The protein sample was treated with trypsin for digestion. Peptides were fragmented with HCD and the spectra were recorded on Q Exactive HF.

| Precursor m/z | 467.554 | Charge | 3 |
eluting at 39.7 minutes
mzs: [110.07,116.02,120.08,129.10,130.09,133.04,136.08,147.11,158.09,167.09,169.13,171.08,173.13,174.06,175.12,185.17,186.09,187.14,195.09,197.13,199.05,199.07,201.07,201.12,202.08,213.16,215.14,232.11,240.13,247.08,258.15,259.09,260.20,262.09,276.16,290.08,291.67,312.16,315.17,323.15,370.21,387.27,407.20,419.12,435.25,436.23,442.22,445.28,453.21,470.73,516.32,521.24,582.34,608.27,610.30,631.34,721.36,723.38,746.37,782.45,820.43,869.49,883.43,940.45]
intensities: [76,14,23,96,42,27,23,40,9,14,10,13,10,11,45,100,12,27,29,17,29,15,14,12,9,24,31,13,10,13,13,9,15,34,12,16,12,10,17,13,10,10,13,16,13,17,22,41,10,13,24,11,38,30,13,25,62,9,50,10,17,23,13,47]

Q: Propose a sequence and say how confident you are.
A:
#1 MDTIGHDDEVIR - 99%

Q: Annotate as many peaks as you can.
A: 110.07 is imm H; 158.09 is y1-NH3; 175.12 is y1; 247.08 is b2; 387.27 is y3; 442.22 is y7^2+; 470.73 is y8^2+; 516.32 is y4; 631.34 is y5; 746.37 is y6; 883.43 is y7; 940.45 is y8
Likely also present: C[+57.0215]EELSSLHGQLK, charge 3, m/z 467.57; its peaks: 147.11 is y1; 260.20 is y2; 290.08 is b2; 419.12 is b3; 445.28 is y4; 582.34 is y5; 782.45 is y7; 869.49 is y8